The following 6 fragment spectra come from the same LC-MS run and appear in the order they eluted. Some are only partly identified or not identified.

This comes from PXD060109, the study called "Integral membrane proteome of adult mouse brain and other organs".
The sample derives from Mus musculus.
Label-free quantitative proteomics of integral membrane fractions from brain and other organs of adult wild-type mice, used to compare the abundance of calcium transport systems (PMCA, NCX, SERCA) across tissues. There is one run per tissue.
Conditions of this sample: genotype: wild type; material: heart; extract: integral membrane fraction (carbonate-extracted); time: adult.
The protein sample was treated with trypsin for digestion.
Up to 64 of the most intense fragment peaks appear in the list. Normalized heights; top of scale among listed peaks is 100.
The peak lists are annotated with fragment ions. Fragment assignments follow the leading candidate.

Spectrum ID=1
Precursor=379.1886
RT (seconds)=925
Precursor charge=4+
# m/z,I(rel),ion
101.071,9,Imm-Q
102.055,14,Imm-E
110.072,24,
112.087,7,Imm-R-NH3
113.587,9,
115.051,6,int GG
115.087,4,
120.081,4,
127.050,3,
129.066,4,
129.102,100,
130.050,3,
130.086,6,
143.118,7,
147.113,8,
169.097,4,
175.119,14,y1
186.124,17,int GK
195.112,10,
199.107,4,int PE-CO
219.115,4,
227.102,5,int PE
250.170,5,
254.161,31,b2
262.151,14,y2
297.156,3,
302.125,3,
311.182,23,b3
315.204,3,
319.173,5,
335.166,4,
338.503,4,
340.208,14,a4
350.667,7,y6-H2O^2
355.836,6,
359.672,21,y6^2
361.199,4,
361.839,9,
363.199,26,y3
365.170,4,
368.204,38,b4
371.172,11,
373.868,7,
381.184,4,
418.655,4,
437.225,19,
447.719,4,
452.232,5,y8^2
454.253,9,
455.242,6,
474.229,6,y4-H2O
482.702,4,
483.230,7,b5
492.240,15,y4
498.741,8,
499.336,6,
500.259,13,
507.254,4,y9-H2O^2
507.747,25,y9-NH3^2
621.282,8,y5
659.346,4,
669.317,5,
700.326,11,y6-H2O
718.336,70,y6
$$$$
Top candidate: RPGGS(+27.99)QGKPEETSR (prob. 80%)

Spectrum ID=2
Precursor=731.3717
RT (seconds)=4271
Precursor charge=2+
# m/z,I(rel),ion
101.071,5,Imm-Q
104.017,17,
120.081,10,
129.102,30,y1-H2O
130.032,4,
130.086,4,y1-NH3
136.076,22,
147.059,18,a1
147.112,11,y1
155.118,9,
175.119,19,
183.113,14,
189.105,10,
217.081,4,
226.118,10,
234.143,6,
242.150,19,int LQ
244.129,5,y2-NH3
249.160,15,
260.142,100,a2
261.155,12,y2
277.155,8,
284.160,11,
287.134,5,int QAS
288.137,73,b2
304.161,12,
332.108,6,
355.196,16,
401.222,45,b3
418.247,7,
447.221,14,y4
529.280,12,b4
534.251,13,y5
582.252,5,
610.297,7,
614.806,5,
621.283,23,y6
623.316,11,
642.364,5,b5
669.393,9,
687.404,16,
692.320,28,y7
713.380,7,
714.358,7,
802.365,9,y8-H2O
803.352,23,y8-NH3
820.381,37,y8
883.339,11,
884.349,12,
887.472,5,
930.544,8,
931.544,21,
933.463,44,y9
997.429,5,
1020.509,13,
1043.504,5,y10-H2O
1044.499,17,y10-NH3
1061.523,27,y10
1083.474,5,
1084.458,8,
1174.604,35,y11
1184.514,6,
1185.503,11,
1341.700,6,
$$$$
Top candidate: C(+71.04)LLQIQASSGENK (prob. 70%)

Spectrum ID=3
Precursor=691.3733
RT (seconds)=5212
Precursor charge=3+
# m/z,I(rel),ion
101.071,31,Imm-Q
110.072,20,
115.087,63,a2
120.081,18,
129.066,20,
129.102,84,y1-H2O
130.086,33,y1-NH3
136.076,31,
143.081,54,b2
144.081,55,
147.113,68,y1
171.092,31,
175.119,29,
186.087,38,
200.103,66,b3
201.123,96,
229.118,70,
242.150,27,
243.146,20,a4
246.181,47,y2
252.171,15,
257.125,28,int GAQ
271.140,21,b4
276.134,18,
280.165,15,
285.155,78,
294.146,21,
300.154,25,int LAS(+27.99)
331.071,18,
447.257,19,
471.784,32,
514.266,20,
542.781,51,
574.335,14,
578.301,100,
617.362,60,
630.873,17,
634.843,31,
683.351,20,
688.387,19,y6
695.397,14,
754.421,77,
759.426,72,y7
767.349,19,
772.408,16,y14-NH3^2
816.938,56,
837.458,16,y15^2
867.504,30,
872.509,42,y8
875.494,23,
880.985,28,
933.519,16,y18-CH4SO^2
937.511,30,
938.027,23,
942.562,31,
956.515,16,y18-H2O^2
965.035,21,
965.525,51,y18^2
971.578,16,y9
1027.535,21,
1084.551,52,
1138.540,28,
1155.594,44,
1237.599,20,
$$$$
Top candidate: AAGAQIQGM(+15.99)KEVLAS(+27.99)DLVVK (prob. 85%)
Mods: oxidation on M9 and formylation on S15
Cleavages seen: 10 of 19

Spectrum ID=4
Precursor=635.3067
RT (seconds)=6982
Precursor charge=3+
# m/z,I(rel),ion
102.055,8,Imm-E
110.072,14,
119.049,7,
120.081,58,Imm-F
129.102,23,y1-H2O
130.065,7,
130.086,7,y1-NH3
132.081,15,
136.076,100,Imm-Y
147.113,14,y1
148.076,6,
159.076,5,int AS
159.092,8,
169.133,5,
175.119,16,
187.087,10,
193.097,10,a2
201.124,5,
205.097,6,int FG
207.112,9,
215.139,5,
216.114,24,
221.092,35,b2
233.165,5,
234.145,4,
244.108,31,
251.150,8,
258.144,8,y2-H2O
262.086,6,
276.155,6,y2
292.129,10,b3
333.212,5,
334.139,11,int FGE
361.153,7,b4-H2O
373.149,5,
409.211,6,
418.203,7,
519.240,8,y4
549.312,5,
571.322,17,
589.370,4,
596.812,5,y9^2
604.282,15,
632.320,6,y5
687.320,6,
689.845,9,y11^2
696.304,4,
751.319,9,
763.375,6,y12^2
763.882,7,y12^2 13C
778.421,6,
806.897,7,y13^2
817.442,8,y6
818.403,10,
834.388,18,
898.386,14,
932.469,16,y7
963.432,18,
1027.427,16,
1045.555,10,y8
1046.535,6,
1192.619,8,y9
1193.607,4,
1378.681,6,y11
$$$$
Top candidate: YGASFGEFIDK(+57.02)LNEEK (prob. 90%)
Mods: carbamidomethylation on K11
Cleavages seen: 12 of 15
Source protein: ATP synthase peripheral stalk subunit b, mitochondrial (Atp5pb, Q9CQQ7)

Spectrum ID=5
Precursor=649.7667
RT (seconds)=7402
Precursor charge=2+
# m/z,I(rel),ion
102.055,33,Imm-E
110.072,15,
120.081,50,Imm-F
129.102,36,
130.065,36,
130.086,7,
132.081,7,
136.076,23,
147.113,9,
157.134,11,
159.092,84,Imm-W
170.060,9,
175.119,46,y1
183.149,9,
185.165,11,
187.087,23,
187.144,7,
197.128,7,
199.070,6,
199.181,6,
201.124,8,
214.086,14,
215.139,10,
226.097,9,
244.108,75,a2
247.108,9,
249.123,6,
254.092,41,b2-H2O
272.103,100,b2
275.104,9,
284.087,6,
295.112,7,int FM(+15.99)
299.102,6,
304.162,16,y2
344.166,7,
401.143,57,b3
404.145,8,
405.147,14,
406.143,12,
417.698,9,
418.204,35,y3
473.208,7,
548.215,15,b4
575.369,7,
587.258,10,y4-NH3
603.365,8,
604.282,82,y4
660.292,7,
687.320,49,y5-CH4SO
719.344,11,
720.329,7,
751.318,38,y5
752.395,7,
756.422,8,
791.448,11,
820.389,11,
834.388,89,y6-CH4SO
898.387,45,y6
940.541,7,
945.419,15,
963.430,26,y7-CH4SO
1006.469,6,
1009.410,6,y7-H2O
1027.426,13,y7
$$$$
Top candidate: (+27.99)-GWEFM(+15.99)WNER (prob. 90%)
Mods: formylation on the N-terminus and oxidation on M5
Cleavages seen: 7 of 8

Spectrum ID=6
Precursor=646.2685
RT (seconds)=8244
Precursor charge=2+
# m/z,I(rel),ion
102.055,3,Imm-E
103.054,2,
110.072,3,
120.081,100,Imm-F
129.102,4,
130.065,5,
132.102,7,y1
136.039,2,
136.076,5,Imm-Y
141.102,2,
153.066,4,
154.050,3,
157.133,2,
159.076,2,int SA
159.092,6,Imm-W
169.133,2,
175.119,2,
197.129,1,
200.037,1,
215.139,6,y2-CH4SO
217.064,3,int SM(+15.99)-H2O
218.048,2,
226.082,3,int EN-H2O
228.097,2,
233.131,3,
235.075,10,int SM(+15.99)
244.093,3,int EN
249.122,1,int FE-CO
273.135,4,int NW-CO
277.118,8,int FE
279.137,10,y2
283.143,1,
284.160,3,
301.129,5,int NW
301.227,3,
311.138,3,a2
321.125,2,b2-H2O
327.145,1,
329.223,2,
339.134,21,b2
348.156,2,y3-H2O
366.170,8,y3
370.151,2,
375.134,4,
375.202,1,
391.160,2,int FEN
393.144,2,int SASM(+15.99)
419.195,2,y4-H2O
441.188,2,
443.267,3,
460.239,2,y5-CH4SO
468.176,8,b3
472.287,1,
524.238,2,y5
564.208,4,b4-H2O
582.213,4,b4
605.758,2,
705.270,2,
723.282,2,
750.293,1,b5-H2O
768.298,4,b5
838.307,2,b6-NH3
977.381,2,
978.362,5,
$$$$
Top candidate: (+27.99)-YFENWSASM(+15.99)I (prob. 80%)